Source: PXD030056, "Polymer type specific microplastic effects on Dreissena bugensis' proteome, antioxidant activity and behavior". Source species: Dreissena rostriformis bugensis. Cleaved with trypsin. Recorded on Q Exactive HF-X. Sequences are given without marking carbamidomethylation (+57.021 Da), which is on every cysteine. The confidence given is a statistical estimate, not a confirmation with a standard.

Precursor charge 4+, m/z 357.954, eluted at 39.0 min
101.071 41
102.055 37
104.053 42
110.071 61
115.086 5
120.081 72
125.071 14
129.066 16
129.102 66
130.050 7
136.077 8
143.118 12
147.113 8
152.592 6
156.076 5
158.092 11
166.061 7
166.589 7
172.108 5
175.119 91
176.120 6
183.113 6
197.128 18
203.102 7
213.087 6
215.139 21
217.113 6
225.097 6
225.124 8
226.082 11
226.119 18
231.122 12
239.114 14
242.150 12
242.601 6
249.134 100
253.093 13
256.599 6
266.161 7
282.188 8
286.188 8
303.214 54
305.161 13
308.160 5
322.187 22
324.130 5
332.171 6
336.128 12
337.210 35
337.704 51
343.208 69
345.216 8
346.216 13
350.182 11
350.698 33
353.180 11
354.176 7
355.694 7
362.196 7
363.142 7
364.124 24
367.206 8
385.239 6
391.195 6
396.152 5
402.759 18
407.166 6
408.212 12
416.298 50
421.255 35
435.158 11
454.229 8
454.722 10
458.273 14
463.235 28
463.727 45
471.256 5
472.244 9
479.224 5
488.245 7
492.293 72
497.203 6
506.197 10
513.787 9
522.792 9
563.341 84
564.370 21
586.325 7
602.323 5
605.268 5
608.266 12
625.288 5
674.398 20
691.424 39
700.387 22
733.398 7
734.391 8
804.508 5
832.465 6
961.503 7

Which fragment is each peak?
mz,ion
175.119,y1+
303.214,y2+
416.298,y3+
282.188,y4++
691.424,y5+
346.216,y5++
804.508,y6+
402.759,y6++
266.161,b2+
367.206,b3+
625.288,b5+
158.092,y1-NH3+
286.188,y2-NH3+
674.398,y5-NH3+
337.704,y5-NH3++
458.273,y7-H2O++
522.792,y8-H2O++
249.134,b2-NH3+
125.071,b2-NH3++
350.182,b3-NH3+
479.224,b4-NH3+
608.266,b5-NH3+
101.071,imm. Q
102.055,imm. E
110.071,imm. H
120.081,imm. F
176.120,y1+ isotope

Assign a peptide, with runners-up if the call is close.
KHTEEIQFLKR
P(correct): 0.99
Other contenders: n/a
Probably co-isolated: GAVNKEVFKDPAR/4 at m/z 358.45, with b2+ 129.066, y3+ 343.208, y6+ 733.398, y7+ 832.465, y8+ 961.503